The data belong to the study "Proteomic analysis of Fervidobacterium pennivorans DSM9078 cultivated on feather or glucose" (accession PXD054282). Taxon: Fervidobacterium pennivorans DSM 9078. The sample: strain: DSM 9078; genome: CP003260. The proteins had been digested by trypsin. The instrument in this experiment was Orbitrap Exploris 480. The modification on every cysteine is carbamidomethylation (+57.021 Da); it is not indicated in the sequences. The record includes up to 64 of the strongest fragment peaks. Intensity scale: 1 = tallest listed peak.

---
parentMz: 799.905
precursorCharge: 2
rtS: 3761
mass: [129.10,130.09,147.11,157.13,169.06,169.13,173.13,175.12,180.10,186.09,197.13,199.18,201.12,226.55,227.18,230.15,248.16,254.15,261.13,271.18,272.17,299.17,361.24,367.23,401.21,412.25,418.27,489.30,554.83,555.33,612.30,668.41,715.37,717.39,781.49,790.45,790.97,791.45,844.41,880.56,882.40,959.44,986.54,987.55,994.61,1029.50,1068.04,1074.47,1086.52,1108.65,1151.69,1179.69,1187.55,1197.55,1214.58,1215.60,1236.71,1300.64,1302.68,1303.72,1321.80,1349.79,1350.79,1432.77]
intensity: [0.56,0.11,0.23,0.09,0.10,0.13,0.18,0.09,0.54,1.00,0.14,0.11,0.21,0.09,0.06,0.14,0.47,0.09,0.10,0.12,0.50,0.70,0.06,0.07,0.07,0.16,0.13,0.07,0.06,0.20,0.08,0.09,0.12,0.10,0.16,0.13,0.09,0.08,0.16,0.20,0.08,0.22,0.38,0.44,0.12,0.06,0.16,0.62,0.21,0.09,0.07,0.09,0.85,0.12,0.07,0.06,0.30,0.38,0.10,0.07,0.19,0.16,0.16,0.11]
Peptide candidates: {"ANIIIDDESNLEPR": "99%"}
Modifications: none | Formula: C67H111N19O26 | Monoisotopic mass: 1597.7948 Da | Bond coverage: 9 of 13 | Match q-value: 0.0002 | Protein match: Replicative DNA helicase (Ferpe_0238, H9UA44) | Position in protein: 285-298 | Species: Fervidobacterium pennivorans
Fragment assignments:
169.06: b2-NH3+
175.12: y1+
186.09: b2+
271.18: a3+
299.17: b3+
401.21: y3+
412.25: b4+
715.37: y6+
844.41: y7+
959.44: y8+
1074.47: y9+
1187.55: y10+
1300.64: y11+